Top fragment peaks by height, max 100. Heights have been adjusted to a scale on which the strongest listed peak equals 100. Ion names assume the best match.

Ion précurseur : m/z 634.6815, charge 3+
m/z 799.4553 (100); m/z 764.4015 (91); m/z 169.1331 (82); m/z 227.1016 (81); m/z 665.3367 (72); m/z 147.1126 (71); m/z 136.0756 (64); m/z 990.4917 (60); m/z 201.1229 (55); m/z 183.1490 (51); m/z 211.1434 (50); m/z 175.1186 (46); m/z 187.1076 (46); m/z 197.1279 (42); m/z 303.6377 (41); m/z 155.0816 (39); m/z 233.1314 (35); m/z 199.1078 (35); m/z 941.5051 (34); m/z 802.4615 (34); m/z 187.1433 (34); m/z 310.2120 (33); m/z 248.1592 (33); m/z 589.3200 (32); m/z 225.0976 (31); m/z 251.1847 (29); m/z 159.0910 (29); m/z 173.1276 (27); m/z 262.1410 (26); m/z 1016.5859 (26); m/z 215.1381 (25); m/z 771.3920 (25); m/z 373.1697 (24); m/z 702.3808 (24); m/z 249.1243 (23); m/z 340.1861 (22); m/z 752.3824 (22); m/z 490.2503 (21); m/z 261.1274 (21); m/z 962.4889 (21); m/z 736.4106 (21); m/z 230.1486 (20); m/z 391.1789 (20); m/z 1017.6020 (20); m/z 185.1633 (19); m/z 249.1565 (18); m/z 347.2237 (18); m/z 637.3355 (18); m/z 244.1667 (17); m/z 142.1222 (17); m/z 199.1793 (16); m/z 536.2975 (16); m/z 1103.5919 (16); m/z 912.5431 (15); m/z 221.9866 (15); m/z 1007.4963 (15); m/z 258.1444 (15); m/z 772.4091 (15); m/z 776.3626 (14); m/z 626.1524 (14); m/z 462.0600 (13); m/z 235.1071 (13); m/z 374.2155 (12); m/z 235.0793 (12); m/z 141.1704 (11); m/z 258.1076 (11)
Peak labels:
| m/z | ion |
|---|---|
| 147.11 | y1 |
| 262.14 | y2 |
| 310.21 | int(PLV) |
| 340.19 | int(PEL) |
| 373.17 | y3-H2O |
| 391.18 | y3 |
| 490.25 | y4 |
| 536.30 | b4 |
| 589.32 | y5 |
| 665.34 | b5 |
| 736.41 | a6 |
| 764.40 | b6 |
| 799.46 | y7 |
| 912.54 | y8 |
| 990.49 | b8 |
| 1103.59 | b9 |
Top candidate: HRIEEVPELPLVVEDK
Confidence: 99%
Elemental formula: C85H140N22O27; Error: -1.7 ppm; Protein match: Large ribosomal subunit protein uL4 (RPL4, P36578); Measured neutral mass: 1901.023 Da; Peptide ends: one end was not made by the enzyme; Order not fixed by the main ion series: H1-E4, P7-E8, P10-L11

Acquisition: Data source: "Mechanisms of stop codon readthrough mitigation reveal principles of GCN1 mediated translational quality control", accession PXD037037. Species in the dataset: Caenorhabditis elegans and Homo sapiens. The digesting enzyme was trypsin. Recorded with HCD fragmentation (instrument: Q Exactive HF).